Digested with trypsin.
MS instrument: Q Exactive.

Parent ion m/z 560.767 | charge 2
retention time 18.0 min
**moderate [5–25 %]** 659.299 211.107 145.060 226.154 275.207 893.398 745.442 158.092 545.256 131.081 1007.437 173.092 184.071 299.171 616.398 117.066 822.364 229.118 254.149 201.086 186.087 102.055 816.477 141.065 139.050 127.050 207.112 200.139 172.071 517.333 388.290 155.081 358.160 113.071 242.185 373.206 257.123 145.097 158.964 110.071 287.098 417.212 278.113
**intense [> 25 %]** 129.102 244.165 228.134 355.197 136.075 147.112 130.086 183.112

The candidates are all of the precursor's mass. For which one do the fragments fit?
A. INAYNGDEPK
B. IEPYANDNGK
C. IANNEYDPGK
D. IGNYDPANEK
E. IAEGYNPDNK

The peptide is INAYNGDEPK (A).

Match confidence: very high, 99%
Annotated peaks: 147.112 [y1] | 244.165 [y2] | 373.206 [y3] | 545.256 [y5] | 659.299 [y6] | 822.364 [y7] | 893.398 [y8] | 1007.437 [y9] | 228.134 [b2] | 299.171 [b3] | 129.102 [y1-H2O] | 130.086 [y1-NH3] | 226.154 [y2-H2O] | 355.197 [y3-H2O] | 211.107 [b2-NH3] | 200.139 [a2] | 158.092 [int NA-CO] | 172.071 [int NG] | 186.087 [int NA] | 278.113 [int YN] | 287.098 [int NGD] | 102.055 [immonium E] | 136.075 [immonium Y]